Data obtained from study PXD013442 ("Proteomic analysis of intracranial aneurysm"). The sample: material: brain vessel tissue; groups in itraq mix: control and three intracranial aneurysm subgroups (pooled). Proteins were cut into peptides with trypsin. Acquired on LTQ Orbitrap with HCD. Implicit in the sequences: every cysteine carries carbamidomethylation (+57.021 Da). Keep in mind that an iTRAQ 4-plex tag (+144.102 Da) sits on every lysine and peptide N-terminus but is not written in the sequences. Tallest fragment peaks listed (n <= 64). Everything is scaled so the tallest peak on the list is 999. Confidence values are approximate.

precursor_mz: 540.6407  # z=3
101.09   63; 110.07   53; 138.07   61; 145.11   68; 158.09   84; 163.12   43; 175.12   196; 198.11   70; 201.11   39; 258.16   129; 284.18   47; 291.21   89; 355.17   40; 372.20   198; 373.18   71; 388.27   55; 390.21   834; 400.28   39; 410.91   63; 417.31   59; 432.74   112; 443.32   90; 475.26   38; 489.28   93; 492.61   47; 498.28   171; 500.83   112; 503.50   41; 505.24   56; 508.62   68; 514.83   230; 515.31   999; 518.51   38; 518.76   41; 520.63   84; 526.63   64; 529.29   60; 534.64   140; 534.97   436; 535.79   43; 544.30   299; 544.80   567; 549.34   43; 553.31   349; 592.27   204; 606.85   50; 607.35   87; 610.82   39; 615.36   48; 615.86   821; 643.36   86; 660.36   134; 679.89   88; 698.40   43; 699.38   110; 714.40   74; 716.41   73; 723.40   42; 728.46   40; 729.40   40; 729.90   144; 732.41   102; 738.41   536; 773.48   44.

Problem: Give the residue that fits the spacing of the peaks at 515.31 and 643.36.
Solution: A difference of 128.05 is observed; it matches glutamine (Q), residue mass 128.06.

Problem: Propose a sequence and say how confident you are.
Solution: RVDQLKSDQSR, probability 0.99

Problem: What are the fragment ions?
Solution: 515.31: b3 | 390.21: y3 | 615.86: b8^2+ | 544.80: y8-17^2+ | 534.97: p-17^3+ | 553.31: y8^2+ | 544.30: y8-18^2+ | 514.83: b6^2+ | 592.27: y5 | 372.20: y3-18 | 175.12: y1 | 498.28: b3-17 | 534.64: p-18^3+ | 660.36: y10^2+ | 258.16: b3^2+ | 432.74: y6^2+ | 489.28: y7^2+ | 679.89: b9^2+ | 607.35: b8-17^2+ | 643.36: b4 | 158.09: y1-17 | 714.40: b10-18^2+ | 373.18: y3-17 | 145.11: cleaved tag | 505.24: y4 | 606.85: b8-18^2+ | 549.34: b7-18^2+ | 723.40: b10^2+ | 610.82: y9^2+ | 400.28: b2 | 475.26: internal-KSD